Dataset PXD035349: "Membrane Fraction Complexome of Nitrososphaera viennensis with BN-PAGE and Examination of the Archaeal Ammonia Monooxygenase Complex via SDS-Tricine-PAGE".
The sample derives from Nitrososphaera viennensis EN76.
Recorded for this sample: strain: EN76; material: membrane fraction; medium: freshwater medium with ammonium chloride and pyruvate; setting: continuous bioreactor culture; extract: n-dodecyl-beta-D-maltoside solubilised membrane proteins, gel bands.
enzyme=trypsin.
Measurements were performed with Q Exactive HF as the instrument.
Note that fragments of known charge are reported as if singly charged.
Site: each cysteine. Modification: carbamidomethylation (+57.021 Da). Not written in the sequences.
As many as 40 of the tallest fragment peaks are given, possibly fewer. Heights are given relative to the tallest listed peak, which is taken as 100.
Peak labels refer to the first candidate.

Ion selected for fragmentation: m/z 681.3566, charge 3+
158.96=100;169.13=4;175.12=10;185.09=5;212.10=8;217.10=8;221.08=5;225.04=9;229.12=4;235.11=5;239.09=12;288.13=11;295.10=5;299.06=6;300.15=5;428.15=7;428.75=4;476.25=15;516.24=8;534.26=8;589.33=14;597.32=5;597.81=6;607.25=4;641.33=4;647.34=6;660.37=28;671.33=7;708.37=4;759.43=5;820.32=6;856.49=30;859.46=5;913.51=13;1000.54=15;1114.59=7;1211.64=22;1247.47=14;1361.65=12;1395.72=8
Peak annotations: y1 = 175.12, int PS = 185.09, int PN = 212.10, b2-H2O = 217.10, int ID = 229.12, b2 = 235.11, b3-H2O = 288.13, int AID = 300.15, y8++ = 428.75, y4 = 476.25, b5-H2O = 516.24, b5 = 534.26, y5 = 589.33, y12-H2O++ = 597.32, y12-NH3++ = 597.81, y13-NH3++ = 641.33, b6 = 647.34, y6 = 660.37, y7 = 759.43, y8 = 856.49, y9 = 913.51, y10 = 1000.54, y11 = 1114.59, y12 = 1211.64, y14 = 1395.72
Interpretation: FSAIDIPSPNSGPVALSVDR, 0.99
Mods: none
Theoretical neutral mass: 2041.0480 Da
Mass error: -0.0 ppm
Share of listed intensity explained: 56%
Cleavages seen: 13 of 19
From protein: Copper resistance protein CopC/CopD (NVIE_014310, A0A060HR63)
Measured neutral mass: 2041.048 Da
Residues the ladder does not order: F1-S2, A3-D5, P7-S8, S17-D19